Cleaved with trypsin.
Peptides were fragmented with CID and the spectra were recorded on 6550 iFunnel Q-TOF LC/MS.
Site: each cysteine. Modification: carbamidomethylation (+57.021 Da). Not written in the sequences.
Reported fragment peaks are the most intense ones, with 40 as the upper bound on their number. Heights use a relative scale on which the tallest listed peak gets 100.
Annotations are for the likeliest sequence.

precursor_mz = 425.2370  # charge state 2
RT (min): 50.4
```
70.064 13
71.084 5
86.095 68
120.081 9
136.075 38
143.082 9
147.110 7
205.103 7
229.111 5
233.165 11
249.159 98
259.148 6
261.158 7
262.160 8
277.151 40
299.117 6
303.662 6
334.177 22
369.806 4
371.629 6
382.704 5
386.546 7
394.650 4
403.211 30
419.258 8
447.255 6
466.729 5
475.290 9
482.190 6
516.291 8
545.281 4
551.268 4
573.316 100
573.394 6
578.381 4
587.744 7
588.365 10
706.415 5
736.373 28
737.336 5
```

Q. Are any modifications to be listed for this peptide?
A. None.

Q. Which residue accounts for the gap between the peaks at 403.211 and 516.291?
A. With a residue mass of 113.084, leucine or isoleucine (L/I) matches the gap of 113.080.

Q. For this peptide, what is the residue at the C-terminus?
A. Arginine, written R.

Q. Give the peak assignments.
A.
  573.316 y5
  249.159 a2
  86.095 imm L/I
  277.151 b2
  136.075 imm Y
  403.211 y3
  736.373 y6
  334.177 b3
  70.064 imm P
  516.291 y4
  419.258 a4
  447.255 b4

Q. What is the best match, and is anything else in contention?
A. LYGLPMR, fairly confident, 90%

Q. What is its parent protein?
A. argininosuccinate synthase (L484_002180, W9S1K2, Morus notabilis), residues 910 to 916.

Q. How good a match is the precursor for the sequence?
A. With a calculated m/z of 425.2362, the error comes to +1.9 ppm.

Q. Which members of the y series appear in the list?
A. y3, y4, y5 and y6.

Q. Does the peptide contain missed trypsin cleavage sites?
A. Zero missed sites.